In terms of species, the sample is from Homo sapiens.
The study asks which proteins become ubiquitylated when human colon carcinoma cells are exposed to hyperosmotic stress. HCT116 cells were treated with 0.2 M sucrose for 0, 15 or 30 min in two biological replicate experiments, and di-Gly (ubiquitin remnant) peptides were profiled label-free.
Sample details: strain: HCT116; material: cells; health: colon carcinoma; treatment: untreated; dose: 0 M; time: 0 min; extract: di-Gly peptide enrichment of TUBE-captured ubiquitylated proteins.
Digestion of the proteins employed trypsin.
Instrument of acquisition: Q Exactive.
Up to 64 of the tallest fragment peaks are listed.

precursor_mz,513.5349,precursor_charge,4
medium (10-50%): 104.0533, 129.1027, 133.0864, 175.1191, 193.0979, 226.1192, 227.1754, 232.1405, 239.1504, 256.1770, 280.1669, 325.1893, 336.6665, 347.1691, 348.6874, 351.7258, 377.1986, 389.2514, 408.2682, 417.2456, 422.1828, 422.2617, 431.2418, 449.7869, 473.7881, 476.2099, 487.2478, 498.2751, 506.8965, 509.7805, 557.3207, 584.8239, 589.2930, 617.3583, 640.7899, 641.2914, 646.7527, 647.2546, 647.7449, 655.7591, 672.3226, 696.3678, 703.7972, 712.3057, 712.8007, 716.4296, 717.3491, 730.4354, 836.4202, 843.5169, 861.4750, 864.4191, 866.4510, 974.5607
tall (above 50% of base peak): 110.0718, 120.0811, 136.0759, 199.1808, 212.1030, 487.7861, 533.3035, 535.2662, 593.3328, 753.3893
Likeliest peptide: RFKGQILMPNIGYGSNKK
Conf.: firm, 99%
Chemical formula: C92H151N27O24S
Error: -2.0 ppm
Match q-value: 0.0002
Taxon: Homo sapiens
Measured neutral mass: 2050.110 Da
Order not shown by the fragments: R1-Q5, P9-N10, G14-S15, N16-K18
Annotation: immonium M (104.0533), immonium F (120.0811), y1-H2O (129.1027), immonium Y (136.0759), int. PNI (325.1893), y6++ (348.6874), y7++ (377.1986), y3 (389.2514), b7++ (422.2617), b8++ (487.7861), y5 (533.3035), b10-NH3++ (584.8239), b10++ (593.3328), b5 (617.3583), y6 (696.3678), b6 (730.4354), y7 (753.3893), b7 (843.5169), b8 (974.5607)